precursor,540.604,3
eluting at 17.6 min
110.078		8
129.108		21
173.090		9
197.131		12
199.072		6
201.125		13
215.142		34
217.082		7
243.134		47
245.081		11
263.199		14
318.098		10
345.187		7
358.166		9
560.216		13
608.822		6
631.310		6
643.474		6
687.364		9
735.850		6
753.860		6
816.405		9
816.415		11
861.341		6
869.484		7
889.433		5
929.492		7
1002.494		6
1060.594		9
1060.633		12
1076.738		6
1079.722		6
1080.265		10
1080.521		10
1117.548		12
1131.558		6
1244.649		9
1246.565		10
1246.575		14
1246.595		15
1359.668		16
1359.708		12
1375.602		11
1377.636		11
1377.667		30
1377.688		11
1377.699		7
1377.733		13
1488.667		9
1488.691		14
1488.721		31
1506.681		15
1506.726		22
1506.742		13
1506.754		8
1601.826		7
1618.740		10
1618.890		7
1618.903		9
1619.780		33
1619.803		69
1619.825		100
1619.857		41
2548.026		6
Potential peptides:
#1 LEDSDLKKSDIDEI (prob. 0.99)
PTMs: none
Molecular formula: C68H114N16O29
Bond coverage: 9 of 13
Protein match: Endoplasmic reticulum chaperone BiP (HSPA5, P11021)
Protein positions: 346-359
Protein's organism: Homo sapiens
Assignments: 215.142 a2, 243.134 b2, 318.098 int(DSD), 358.166 b3, 560.216 b5, 735.850 b13-18(2+), 753.860 y13(2+), 929.492 b8, 1060.594 y9, 1131.558 b10, 1244.649 b11, 1359.668 b12, 1377.667 y12, 1488.721 b13, 1506.726 y13, 1619.803 p

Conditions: Biological source: Homo sapiens. HLA-DQ affinity purification with SPVL3 antibody from cell pellets, acid elution, offline C18 RP-HPLC fractionation at pH 2 (2-min fractions), with iRT peptides added; nanoLC C18 gradient, TripleTOF 5600, positive mode IDA with CID. The peptides went into the measurement without being digested by a protease. What were the spectra measured on? TripleTOF 5600.